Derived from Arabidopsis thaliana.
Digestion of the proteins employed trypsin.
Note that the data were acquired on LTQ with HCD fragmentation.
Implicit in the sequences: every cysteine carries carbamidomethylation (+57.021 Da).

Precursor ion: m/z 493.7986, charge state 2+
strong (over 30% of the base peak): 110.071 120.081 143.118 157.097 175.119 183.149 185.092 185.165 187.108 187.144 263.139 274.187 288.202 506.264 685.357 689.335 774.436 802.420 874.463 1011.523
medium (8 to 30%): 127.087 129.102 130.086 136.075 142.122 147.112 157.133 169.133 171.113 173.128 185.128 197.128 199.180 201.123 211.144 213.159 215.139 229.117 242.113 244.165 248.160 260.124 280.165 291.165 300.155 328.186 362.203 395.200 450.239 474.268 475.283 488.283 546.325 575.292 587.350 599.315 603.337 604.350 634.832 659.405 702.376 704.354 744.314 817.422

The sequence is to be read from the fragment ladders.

In neutral form, the 2+ precursor at m/z 493.7986 has a mass of 985.583 Da.

y-ion series, C-terminus onward, starting at 19.018 (water plus a proton):
y1 147.112: +128.094 = K
y3 291.165: +144.053 = a gap that could be G + S
y4 362.203: +71.038 = A
y5 475.283: +113.080 = L/I
y6 546.325: +71.042 = A
y7 659.405: +113.080 = L/I
y8 774.436: +115.031 = D
Last y ion to whole peptide (MH+): 212.15 = a gap that could be L/I + V

b series from the N-terminal end, starting value H+ (1.007):
b2 213.159: +212.152 = a gap that could be L/I + V
b3 328.186: +115.027 = D

These singly charged ions give only part of the sequence: [212.152 Da]DLALA[144.053 Da]K. Each L may be isoleucine.

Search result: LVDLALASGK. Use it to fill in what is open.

LV accounts for the 212.152 gap (calc. 212.152).
SG accounts for the 144.053 gap (calc. 144.053).
Peptide mass: 985.581 Da (calculated).

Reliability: high
Peak labels: 147.112 -> y1 +K | 291.165 -> y3 +SG | 362.203 -> y4 +A | 475.283 -> y5 +L | 546.325 -> y6 +A | 659.405 -> y7 +L | 774.436 -> y8 +D | 213.159 -> b2 +LV | 328.186 -> b3 +D | 129.102 -> y1-18 | 130.086 -> y1-17 | 187.108 -> y2-17 | 185.165 -> a2